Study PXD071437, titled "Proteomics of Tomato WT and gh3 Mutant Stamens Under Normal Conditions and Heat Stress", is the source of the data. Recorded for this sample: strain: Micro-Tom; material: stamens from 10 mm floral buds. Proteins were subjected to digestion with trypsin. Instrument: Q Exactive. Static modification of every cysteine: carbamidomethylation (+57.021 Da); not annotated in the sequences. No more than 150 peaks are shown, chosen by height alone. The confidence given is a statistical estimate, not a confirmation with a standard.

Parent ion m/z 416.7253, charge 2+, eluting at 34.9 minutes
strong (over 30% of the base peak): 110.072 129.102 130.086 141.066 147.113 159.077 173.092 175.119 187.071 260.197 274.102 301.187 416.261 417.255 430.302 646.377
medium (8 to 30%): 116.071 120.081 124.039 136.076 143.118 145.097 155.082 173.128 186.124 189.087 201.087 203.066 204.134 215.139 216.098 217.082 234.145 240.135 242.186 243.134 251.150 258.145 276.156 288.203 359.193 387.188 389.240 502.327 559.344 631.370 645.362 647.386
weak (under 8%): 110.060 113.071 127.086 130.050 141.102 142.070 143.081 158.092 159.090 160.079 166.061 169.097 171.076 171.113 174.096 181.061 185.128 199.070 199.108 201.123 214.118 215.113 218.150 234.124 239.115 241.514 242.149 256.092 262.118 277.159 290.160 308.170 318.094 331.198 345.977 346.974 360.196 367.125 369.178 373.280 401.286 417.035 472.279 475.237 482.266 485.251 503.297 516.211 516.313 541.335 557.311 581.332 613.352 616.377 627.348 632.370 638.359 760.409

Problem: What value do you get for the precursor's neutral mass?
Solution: The calculation (m/z − 1.00728) × 2 returns 831.436 Da.

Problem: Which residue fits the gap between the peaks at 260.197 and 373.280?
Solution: A residue mass of 113.084, that of leucine or isoleucine (L/I), matches the observed gap of 113.083.

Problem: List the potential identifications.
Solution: GESEGLLK
Assignment confidence: 99%

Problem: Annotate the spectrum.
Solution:
147.113,y1+
260.197,y2+
373.280,y3+
430.302,y4+
559.344,y5+
646.377,y6+
187.071,b2+
274.102,b3+
129.102,y1-H2O+
130.086,y1-NH3+
242.186,y2-H2O+
541.335,y5-H2O+
256.092,b3-H2O+
159.077,a2+
387.188,int SEGL
160.079,a2+ isotope
647.386,y6+ isotope